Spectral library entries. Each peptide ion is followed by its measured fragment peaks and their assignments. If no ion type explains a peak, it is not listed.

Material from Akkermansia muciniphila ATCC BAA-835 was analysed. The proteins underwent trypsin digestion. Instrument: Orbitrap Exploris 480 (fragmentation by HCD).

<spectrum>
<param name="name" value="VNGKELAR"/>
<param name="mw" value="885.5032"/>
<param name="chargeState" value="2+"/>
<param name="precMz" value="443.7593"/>
<peaks>
  <ion mz="158.093" intensity="2" ann="y1-NH3"/>
  <ion mz="172.071" intensity="2" ann="int NG"/>
  <ion mz="175.119" intensity="12" ann="y1"/>
  <ion mz="186.124" intensity="16" ann="a2"/>
  <ion mz="197.092" intensity="11" ann="b2-NH3"/>
  <ion mz="214.118" intensity="16" ann="b2"/>
  <ion mz="246.156" intensity="7" ann="y2"/>
  <ion mz="271.139" intensity="4" ann="b3"/>
  <ion mz="308.691" intensity="7" ann="y5^2"/>
  <ion mz="337.203" intensity="27" ann="y6^2"/>
  <ion mz="359.240" intensity="18" ann="y3"/>
  <ion mz="385.711" intensity="33" ann="y7-NH3^2"/>
  <ion mz="394.224" intensity="96" ann="y7^2"/>
  <ion mz="429.211" intensity="2" ann="int NGKE"/>
  <ion mz="434.753" intensity="9" ann="prec-H2O^2"/>
  <ion mz="435.246" intensity="28" ann="prec-NH3^2"/>
  <ion mz="470.272" intensity="3" ann="y4-H2O"/>
  <ion mz="488.282" intensity="69" ann="y4"/>
  <ion mz="511.255" intensity="3" ann="b5-NH3"/>
  <ion mz="528.277" intensity="2" ann="b5"/>
  <ion mz="616.378" intensity="18" ann="y5"/>
  <ion mz="656.372" intensity="4" ann="y6-NH3"/>
  <ion mz="673.399" intensity="100" ann="y6"/>
  <ion mz="770.417" intensity="19" ann="y7-NH3"/>
  <ion mz="787.443" intensity="38" ann="y7"/>
</peaks>
</spectrum>
Estimated confidence: 99%

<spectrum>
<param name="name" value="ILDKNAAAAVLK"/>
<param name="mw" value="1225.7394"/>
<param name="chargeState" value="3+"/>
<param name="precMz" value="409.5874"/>
<peaks>
  <ion mz="129.102" intensity="100" ann="y1-H2O"/>
  <ion mz="130.086" intensity="19" ann="y1-NH3"/>
  <ion mz="143.118" intensity="14" ann="int AV-CO"/>
  <ion mz="147.113" intensity="51" ann="y1"/>
  <ion mz="171.113" intensity="19" ann="int AV"/>
  <ion mz="199.180" intensity="56" ann="a2"/>
  <ion mz="227.176" intensity="16" ann="b2"/>
  <ion mz="242.151" intensity="19" ann="int AAV"/>
  <ion mz="244.129" intensity="20" ann="int DK"/>
  <ion mz="260.196" intensity="47" ann="y2"/>
  <ion mz="324.193" intensity="13" ann="b3-H2O"/>
  <ion mz="359.268" intensity="15" ann="y3"/>
  <ion mz="430.302" intensity="28" ann="y4"/>
  <ion mz="434.765" intensity="11" ann="y9-NH3^2"/>
  <ion mz="443.281" intensity="55" ann="y9^2"/>
  <ion mz="492.283" intensity="10" ann="y10-NH3^2"/>
  <ion mz="500.792" intensity="49" ann="y10^2"/>
  <ion mz="501.348" intensity="47" ann="y5"/>
  <ion mz="548.824" intensity="18" ann="y11-NH3^2"/>
  <ion mz="557.335" intensity="59" ann="y11^2"/>
  <ion mz="572.377" intensity="37" ann="y6"/>
  <ion mz="643.415" intensity="44" ann="y7"/>
  <ion mz="655.379" intensity="18" ann="b6"/>
  <ion mz="757.455" intensity="76" ann="y8"/>
</peaks>
</spectrum>
Estimated confidence: 99%

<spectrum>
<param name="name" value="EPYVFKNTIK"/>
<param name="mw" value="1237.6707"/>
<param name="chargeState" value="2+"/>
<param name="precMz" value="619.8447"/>
<peaks>
  <ion mz="129.102" intensity="62" ann="y1-H2O"/>
  <ion mz="130.086" intensity="17" ann="y1-NH3"/>
  <ion mz="136.076" intensity="49" ann="Y immonium"/>
  <ion mz="147.113" intensity="32" ann="y1"/>
  <ion mz="199.109" intensity="9" ann="a2"/>
  <ion mz="209.091" intensity="13" ann="b2-H2O"/>
  <ion mz="372.153" intensity="9" ann="b3-H2O"/>
  <ion mz="471.224" intensity="18" ann="b4-H2O"/>
  <ion mz="475.292" intensity="13" ann="y4"/>
  <ion mz="506.794" intensity="10" ann="y8^2"/>
  <ion mz="555.324" intensity="18" ann="y9^2"/>
  <ion mz="603.386" intensity="24" ann="y5"/>
  <ion mz="610.839" intensity="100" ann="prec-H2O^2"/>
  <ion mz="750.456" intensity="59" ann="y6"/>
  <ion mz="849.521" intensity="25" ann="y7"/>
  <ion mz="860.425" intensity="9" ann="b7-H2O"/>
  <ion mz="961.482" intensity="16" ann="b8-H2O"/>
  <ion mz="1012.581" intensity="24" ann="y8"/>
</peaks>
</spectrum>
Estimated confidence: 99%